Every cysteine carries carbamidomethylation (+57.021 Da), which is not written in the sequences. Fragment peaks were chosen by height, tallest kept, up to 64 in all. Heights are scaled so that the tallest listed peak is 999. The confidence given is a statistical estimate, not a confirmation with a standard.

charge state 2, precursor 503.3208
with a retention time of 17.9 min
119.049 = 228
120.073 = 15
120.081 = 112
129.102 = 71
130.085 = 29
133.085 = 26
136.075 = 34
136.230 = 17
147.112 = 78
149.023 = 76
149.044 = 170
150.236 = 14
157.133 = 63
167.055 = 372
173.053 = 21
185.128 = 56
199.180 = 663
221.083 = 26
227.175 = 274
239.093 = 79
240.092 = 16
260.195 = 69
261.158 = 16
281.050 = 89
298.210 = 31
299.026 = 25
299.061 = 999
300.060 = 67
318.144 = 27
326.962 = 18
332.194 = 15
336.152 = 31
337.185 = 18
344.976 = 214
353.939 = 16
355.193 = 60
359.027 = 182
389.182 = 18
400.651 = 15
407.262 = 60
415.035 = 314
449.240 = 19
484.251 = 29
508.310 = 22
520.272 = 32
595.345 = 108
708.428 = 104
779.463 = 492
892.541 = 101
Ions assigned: y_1 +K (147.112); y_2 +I (260.195); y_3 +F (407.262); y_4 +T (508.310); y_5 +S (595.345); y_6 +L (708.428); y_7 +A (779.463); y_8 +L (892.541); b_2 +LL (227.175); b_3 +A (298.210); y_1-18 (129.102); y_1-17 (130.085); a_2 (199.180); internal STF-18 (318.144); internal STF (336.152); internal LSTF (449.240); Imm-F (120.081)
Putative peptide: LLALSTFIK, 99%
Error: +0.0 ppm
Backbone bonds with an ion: 8 of 8
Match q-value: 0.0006
Protein match: Ubiquitin domain-containing protein (DDB_G0269462, Q55DZ2)
Precursor neutral mass: 1004.627 Da
Stretches of unproven order: none

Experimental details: Organisms in this study: Dictyostelium discoideum and Salmonella enterica subsp. enterica serovar Typhimurium str. 14028S. Vacuole-enriched fractions run on NuPAGE 4-12% gel, each lane cut into 10 slices, reduced, alkylated, in-gel trypsin digestion, C18 desalting; nano-LC (EASY-nLC 1000, 15 cm C18, 30 min gradient) on Q Exactive Plus, DDA top-10 HCD. Protease: trypsin. The fragmentation method was HCD.